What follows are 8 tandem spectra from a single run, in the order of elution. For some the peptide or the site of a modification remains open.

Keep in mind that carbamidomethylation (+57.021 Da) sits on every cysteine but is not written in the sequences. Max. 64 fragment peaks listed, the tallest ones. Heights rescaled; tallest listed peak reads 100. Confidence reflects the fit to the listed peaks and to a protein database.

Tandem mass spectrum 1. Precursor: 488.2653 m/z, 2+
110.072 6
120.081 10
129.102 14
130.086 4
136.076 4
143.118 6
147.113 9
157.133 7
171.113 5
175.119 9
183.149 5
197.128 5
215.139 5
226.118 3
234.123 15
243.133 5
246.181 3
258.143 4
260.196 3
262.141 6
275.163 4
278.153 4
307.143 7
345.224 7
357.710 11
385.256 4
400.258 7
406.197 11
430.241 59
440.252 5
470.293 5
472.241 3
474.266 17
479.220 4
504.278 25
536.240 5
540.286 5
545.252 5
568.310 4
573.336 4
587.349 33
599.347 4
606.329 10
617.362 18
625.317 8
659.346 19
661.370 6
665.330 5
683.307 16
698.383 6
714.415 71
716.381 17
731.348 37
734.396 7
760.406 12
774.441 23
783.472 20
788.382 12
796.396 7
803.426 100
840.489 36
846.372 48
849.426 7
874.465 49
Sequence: VASEIELGR via the M+2 peak
How sure: 99%
Runners-up: n/a
Chemical formula: C41H72N12O15 | Theoretical neutral mass: 972.5240 Da | Intensity explained: 26% | Bond coverage: 7 of 8 | Observed mass: 974.516 Da (M+2 peak) | Order not fixed by the main ion series: L7-G8
Annotated peaks: 803.426: y7, 874.465: y8, 587.349: y5, 474.266: y4, 175.119: y1, 345.224: y3, 698.383: y6-18, 143.118: a2, 171.113: b2, 258.143: b3

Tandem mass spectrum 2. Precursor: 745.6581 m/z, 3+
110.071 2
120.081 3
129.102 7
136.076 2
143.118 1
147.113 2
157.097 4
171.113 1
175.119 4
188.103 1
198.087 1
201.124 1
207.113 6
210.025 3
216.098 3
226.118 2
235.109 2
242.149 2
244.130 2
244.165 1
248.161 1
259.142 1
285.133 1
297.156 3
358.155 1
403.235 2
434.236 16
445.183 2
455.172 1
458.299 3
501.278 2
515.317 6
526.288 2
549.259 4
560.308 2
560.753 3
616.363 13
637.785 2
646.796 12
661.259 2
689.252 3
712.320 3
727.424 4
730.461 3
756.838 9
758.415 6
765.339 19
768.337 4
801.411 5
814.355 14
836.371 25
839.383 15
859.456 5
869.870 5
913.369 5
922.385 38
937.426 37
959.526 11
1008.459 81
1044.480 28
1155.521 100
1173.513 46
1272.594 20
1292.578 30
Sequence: GVSFSEN[+0.9840]GYHFATASEDGTTR via the M+1 peak
How sure: 90%
Runners-up: n/a
Chemical formula: C95H136N26O37 | Theoretical neutral mass: 2232.9560 Da | Intensity explained: 67% | Bond coverage: 14 of 20 | Observed mass: 2233.952 Da (M+1 peak) | Order not fixed by the main ion series: G1-V2, S5-E6, G8-Y9, S15-E16, G18-T20
Annotated peaks: 1155.521: y11, 1008.459: y10, 922.385: y17^2, 937.426: y9, 1292.578: y12, 836.371: y8, 765.339: y7, 434.236: y4, 814.355: y15^2, 646.796: y12^2, 756.838: y14^2, 129.102: a2, 207.113: int SF-28, 913.369: y17-18^2, 869.870: y16-18^2, 549.259: y5, 157.097: b2, 175.119: y1, 120.081: F immonium, 637.785: y12-18^2, 226.118: b3-18, 235.109: int SF, 244.130: b3, 110.071: H immonium, 136.076: Y immonium, 285.133: int HF, 259.142: y2-17

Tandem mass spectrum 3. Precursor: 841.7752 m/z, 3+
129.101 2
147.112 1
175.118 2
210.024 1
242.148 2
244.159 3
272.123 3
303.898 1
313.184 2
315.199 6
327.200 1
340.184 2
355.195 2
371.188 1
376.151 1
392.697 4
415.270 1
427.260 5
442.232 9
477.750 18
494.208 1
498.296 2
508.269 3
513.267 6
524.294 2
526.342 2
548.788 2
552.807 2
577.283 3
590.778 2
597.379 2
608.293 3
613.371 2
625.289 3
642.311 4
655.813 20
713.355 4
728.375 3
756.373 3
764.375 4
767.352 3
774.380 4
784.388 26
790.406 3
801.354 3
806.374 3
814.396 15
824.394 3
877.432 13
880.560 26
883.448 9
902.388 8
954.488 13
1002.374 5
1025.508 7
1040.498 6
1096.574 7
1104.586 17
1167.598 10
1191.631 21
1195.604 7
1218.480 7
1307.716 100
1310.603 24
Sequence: RQELDAAVAAAAYSGPISHNLAPAK via the M+2 peak
How sure: 99%
Runners-up: n/a
Chemical formula: C110H177N33O35 | Theoretical neutral mass: 2520.3085 Da | Intensity explained: 41% | Bond coverage: 14 of 24 | Observed mass: 2522.304 Da (M+2 peak) | Order not fixed by the main ion series: R1-D5, P16-H19, N20-A22, P23-A24
Annotated peaks: 784.388: b7, 1191.631: y12, 477.750: b9^2, 1104.586: y11, 954.488: b9, 877.432: b18-18^2, 1167.598: b12, 883.448: b8, 442.232: b8^2, 1025.508: b10, 1096.574: b11, 513.267: b10^2, 315.199: y3, 392.697: b7^2, 642.311: b5, 713.355: b6, 767.352: b7-17, 625.289: b5-17, 548.788: b11^2, 552.807: y11^2, 313.184: int AAVA, 613.371: y6, 129.101: y1-18, 524.294: y10^2, 355.195: int SGPI, 242.148: int AAV, 371.188: int QEL, 147.112: y1

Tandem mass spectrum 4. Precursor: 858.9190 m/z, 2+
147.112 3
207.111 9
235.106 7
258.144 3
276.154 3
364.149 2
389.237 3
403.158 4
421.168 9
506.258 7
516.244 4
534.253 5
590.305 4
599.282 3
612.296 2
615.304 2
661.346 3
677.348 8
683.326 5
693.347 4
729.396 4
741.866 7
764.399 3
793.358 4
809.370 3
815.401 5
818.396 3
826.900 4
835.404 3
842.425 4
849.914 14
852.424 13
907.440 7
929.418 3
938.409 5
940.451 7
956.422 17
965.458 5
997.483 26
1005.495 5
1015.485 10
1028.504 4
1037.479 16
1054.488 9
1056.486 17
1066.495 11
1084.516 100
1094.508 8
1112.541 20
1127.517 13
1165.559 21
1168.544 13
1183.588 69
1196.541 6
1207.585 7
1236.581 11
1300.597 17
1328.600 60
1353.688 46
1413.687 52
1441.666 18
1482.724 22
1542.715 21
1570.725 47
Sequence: none found
Observed mass: 1715.823 Da

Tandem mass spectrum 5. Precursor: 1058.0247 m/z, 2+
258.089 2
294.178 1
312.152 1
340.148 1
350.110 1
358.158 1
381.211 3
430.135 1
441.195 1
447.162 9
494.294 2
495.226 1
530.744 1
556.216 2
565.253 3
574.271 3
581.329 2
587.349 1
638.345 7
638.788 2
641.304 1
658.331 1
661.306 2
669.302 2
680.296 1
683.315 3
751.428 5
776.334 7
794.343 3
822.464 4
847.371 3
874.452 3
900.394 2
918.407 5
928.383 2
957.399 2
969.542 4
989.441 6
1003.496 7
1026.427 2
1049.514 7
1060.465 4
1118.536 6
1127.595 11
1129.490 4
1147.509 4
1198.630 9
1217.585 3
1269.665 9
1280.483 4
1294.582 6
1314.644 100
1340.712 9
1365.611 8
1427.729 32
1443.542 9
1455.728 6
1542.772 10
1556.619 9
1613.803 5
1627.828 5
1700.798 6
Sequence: EEVESILPVDESAEAEVIR via the M+1 peak
How sure: 99%
Runners-up: n/a
Chemical formula: C90H148N22O36 | Theoretical neutral mass: 2113.0427 Da | Intensity explained: 44% | Bond coverage: 9 of 18 | Observed mass: 2114.035 Da (M+1 peak) | Order not fixed by the main ion series: E1-V3, S5-I6, S12-E14, A15-R19
Annotated peaks: 1314.644: y12, 1427.729: y13, 1003.496: y9, 1118.536: y10, 1627.828: y15, 874.452: y8, 1217.585: y11, 556.216: b5-18, 669.302: b6-18, 441.195: int PVDE, 340.148: b3-18, 358.158: b3, 587.349: y5, 312.152: int PVD

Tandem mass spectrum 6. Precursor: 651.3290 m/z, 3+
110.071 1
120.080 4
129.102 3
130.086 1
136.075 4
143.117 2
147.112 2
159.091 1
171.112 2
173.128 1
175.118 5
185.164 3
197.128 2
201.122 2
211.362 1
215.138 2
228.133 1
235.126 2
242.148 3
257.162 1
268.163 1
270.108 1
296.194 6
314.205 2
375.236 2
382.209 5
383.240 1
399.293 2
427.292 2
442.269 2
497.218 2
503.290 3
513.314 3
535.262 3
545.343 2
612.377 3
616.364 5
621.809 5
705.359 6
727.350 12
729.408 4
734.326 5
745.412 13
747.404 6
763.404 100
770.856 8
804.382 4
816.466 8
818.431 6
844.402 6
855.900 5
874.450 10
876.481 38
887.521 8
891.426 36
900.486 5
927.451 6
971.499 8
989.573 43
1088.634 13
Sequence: VAAGLSPDFTPEELQSIR + a sodium ion in place of a proton (+21.982 Da) (site open)
How sure: 90%
Runners-up: n/a
Observed mass: 1950.965 Da
Annotated peaks: 891.426: y16^2, 745.412: y6, 727.350: y12^2, 874.450: y7, 971.499: y8, 770.856: y13^2, 175.118: y1, 616.364: y5, 855.900: y15^2, 120.080: F immonium, 242.148: b3, 503.290: y4, 143.117: a2, 171.112: b2, 375.236: y3

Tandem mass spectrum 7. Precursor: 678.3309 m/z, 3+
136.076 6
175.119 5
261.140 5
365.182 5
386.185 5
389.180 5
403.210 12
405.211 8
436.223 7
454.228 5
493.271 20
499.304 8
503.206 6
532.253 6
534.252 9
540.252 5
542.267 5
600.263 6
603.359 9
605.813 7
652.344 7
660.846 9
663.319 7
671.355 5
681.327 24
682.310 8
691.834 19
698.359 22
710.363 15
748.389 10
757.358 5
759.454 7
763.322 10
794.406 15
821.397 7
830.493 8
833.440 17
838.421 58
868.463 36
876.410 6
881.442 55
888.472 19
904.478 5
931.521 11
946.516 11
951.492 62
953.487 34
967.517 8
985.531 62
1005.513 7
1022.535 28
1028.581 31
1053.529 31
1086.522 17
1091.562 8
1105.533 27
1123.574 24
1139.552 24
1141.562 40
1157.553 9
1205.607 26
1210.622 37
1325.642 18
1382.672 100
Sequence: TASENPYIASMGIYVMSAK
How sure: 90%
Runners-up: n/a
Chemical formula: C89H141N21O29S2 | Theoretical neutral mass: 2031.9645 Da | Precursor error: +3.1 ppm | Intensity explained: 17% | Bond coverage: 8 of 18 | Observed mass: 2031.971 Da | Order not fixed by the main ion series: T1-N5, S10-M11, G12-I13, Y14-V15, M16-K19
Annotated peaks: 868.463: y8, 1139.552: y11-18, 681.327: y6-17, 698.359: y6, 1086.522: y10, 794.406: y7-17, 763.322: b7, 1157.553: y11, 436.223: y4, 503.206: b5, 876.410: b8, 600.263: b6, 136.076: Y immonium

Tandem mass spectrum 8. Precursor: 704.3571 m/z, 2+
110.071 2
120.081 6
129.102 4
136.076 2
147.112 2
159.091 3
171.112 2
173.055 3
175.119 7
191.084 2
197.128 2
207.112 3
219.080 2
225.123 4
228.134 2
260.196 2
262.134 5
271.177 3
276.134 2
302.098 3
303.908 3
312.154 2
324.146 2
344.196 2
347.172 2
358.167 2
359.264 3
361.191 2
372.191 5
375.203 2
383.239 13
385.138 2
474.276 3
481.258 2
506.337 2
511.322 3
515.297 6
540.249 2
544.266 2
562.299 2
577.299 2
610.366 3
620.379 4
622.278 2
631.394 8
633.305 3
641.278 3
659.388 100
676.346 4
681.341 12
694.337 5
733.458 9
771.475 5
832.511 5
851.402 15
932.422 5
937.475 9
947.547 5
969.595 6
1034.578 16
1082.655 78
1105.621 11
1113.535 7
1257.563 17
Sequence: GDEASDVLNFVLK via the M+1 peak
How sure: 99%
Runners-up: n/a
Chemical formula: C62H99N15O22 | Theoretical neutral mass: 1405.7089 Da | Intensity explained: 16% | Bond coverage: 10 of 12 | Observed mass: 1406.700 Da (M+1 peak) | Order not fixed by the main ion series: G1-D2, D6-V7
Annotated peaks: 1034.578: y9, 1105.621: y10, 733.458: y6, 120.081: F immonium, 947.547: y8, 129.102: y1-18, 620.379: y5, 302.098: b3, 173.055: b2, 474.276: y8^2, 359.264: y3, 260.196: y2, 506.337: y4, 147.112: y1

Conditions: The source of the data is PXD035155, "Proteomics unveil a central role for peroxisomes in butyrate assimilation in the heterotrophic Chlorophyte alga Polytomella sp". organism=Polytomella sp. SAG 198.80. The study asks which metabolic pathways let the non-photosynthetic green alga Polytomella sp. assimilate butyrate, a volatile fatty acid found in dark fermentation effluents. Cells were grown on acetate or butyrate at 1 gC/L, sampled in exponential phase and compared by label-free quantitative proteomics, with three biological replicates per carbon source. Sample conditions: strain: SAG 198.80; material: cells; medium: HAP medium with acetate (1 gC/L); time: exponential growth phase. The protease used was trypsin. Instrument: Q Exactive HF.